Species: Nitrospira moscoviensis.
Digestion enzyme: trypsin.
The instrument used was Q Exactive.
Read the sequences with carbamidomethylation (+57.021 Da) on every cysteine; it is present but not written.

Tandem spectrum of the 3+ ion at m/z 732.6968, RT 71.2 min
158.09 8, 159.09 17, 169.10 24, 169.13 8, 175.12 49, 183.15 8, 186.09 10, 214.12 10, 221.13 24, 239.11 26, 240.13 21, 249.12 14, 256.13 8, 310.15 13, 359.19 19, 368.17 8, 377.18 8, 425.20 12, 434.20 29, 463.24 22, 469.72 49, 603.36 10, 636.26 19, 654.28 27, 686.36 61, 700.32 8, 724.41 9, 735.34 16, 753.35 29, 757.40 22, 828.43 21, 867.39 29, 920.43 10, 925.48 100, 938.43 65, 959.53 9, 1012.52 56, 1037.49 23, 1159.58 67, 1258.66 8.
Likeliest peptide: THAEGGTVNAVFSPAAPLWDR [99%]
PTMs: none; Elemental formula: C98H146N28O30; Calculated mass: 2195.0760 Da; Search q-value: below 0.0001; Protein: Uncharacterized protein (NITMOv2_2498, A0A0K2GD89); Position in protein: 109-129; Observed mass: 2195.069 Da; Residues whose order the peaks leave open: T1-H2, E4-T7, P17-D20
Peak labels:
175.12 → y1
686.36 → y5
757.40 → y6
828.43 → y7
925.48 → y8
463.24 → y8++
1012.52 → y9
1159.58 → y10
1258.66 → y11
239.11 → b2
310.15 → b3
654.28 → b7
753.35 → b8
377.18 → b8++
867.39 → b9
434.20 → b9++
938.43 → b10
469.72 → b10++
1037.49 → b11
158.09 → y1-NH3
636.26 → b7-H2O
735.34 → b8-H2O
368.17 → b8-H2O++
425.20 → b9-H2O++
169.10 → internal PA
186.09 → internal NA
214.12 → internal VN
240.13 → internal PAA
256.13 → internal SPA
159.09 → W immonium